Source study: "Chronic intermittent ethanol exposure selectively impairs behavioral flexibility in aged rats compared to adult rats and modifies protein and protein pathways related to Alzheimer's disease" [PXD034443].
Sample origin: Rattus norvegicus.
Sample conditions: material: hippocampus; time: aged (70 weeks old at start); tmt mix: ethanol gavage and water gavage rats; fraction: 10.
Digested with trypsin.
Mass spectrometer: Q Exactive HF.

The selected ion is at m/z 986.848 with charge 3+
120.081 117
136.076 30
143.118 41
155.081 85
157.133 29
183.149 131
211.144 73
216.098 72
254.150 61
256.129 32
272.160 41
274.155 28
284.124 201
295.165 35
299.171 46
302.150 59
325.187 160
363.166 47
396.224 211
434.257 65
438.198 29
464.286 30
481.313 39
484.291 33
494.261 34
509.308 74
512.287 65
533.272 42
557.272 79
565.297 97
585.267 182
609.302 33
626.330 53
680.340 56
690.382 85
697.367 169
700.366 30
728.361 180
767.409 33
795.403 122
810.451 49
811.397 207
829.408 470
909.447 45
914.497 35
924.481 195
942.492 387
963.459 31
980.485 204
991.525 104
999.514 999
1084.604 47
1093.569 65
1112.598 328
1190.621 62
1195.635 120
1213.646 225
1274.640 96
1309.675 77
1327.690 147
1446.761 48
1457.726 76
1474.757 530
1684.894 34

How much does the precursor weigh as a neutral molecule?
It comes to 2957.522 Da, via (m/z − 1.00728) × 3.

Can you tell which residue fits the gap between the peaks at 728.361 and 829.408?
Subtraction gives 101.047, which matches the residue mass of threonine (T) (101.048).

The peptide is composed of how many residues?
24 residues in total.

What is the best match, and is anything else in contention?
- [+304.2071]-EMYTLGITNFPIPGEPGFPLNAIY	99%

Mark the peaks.
120.081 immonium F | 136.076 immonium Y | 155.081 internal PG | 183.149 internal PI-CO | 211.144 internal PI | 216.098 internal TN | 254.150 internal TLG-H2O | 272.160 internal TLG | 284.124 internal PGE | 295.165 y2 | 299.171 internal LNA | 302.150 internal PGF | 325.187 internal PLN | 363.166 internal TNF | 396.224 internal PLNA | 434.257 b1 | 438.198 internal PGEPG | 494.261 internal PIPGE | 509.308 internal PLNAI | 512.287 internal PGFPL | 565.297 b2 | 585.267 internal PGEPGF | 626.330 internal PGFPLN | 690.382 y6 | 700.366 a3 | 728.361 b3 | 811.397 b4-H2O | 829.408 b4 | 914.497 a5 | 924.481 b5-H2O | 942.492 b5 | 991.525 y9 | 999.514 b6 | 1084.604 a7 | 1112.598 b7 | 1195.635 b8-H2O | 1213.646 b8 | 1274.640 y12 | 1309.675 b9-H2O | 1327.690 b9 | 1446.761 a10 | 1457.726 b10-NH3 | 1474.757 b10 | 1684.894 b12